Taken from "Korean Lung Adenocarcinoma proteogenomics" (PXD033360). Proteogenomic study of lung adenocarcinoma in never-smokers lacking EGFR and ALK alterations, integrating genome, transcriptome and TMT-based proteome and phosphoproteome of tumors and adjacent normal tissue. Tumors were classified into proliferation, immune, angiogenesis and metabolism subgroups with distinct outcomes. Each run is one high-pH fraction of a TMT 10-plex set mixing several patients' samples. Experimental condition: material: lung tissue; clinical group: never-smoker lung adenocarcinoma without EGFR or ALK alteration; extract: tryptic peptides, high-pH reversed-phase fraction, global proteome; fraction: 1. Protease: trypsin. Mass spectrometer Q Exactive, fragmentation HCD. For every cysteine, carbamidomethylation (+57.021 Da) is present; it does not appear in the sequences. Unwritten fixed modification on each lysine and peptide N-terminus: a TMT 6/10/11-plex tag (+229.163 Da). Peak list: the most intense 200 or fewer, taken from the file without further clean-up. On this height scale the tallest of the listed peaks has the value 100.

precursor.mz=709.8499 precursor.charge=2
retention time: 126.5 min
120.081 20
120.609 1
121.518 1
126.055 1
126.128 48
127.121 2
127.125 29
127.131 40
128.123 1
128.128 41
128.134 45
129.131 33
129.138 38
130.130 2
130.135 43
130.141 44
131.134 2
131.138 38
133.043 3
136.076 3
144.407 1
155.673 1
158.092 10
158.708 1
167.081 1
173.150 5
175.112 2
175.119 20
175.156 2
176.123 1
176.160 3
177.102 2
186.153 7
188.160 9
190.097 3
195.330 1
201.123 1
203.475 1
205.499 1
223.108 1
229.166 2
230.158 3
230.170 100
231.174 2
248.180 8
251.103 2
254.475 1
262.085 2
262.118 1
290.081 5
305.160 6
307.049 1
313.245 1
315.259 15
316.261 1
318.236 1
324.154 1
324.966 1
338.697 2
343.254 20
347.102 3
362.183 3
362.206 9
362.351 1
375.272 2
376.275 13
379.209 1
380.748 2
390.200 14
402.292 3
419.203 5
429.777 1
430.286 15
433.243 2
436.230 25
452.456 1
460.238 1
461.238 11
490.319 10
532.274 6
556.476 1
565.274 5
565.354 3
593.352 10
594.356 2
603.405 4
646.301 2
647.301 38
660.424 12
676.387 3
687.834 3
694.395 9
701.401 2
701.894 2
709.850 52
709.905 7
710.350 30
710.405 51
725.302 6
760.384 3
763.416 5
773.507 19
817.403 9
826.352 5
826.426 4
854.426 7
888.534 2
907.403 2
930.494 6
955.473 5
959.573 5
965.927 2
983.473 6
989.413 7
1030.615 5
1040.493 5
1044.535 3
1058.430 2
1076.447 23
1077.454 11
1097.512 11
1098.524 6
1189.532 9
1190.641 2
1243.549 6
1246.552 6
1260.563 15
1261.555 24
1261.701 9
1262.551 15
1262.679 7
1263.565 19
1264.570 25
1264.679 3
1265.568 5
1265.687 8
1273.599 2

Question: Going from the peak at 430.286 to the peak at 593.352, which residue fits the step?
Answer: That is a gap of 163.066, so it matches tyrosine (Y) (residue mass 163.063).

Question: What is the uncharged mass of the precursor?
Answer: 1417.685 Da, found by subtracting 1.00728 from the m/z and multiplying the difference by 2.

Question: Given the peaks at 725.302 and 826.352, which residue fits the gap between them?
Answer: Between the peaks lies a gap of 101.050, matching threonine (T), for which the residue mass is 101.048.

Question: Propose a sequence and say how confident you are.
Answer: LSYTCEGGFR [near certain]

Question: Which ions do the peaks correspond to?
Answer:
230.17: intact tag
709.85: precursor 2+
126.13: reporter
128.13: reporter
130.14: reporter
130.14: reporter
128.13: reporter
127.13: reporter
129.14: reporter
131.14: reporter
129.13: reporter
710.35: precursor 2+ isotope
127.13: reporter
436.23: y4
1076.45: y9
175.12: y1
343.25: b1
120.08: Imm-F
315.26: a1
430.29: b2
1097.51: b8
1077.45: y9 isotope
158.09: y1-NH3
593.35: b3
694.40: b4
989.41: y8
854.43: b5
983.47: b6
725.30: y6
1098.52: b8 isotope
305.16: y2-NH3
1040.49: b7
955.47: a6
565.27: y5
419.20: y4-NH3
826.35: y7
136.08: Imm-Y
565.35: a3
133.04: Imm-C(cam)
362.18: y3-NH3
676.39: b4-H2O
347.10: internal-CEG
402.29: a2
231.17: intact tag isotope
1058.43: y9-H2O
127.12: reporter
594.36: b3 isotope
131.13: reporter
130.13: reporter
379.21: y3
262.12: internal-GGF
316.26: a1 isotope
128.12: reporter
176.12: y1 isotope
Probably mixed in: CAADLGLNK, 2+, precursor 710.41. Ions: y1 376.28, b2 461.24, y2 490.32, b3 532.27, y3 603.41, b4 647.30, y4 660.42, b5 760.38, y5 773.51, b6 817.40, y6 888.53, b7 930.49, y7 959.57, y8 1030.62, b8 1044.54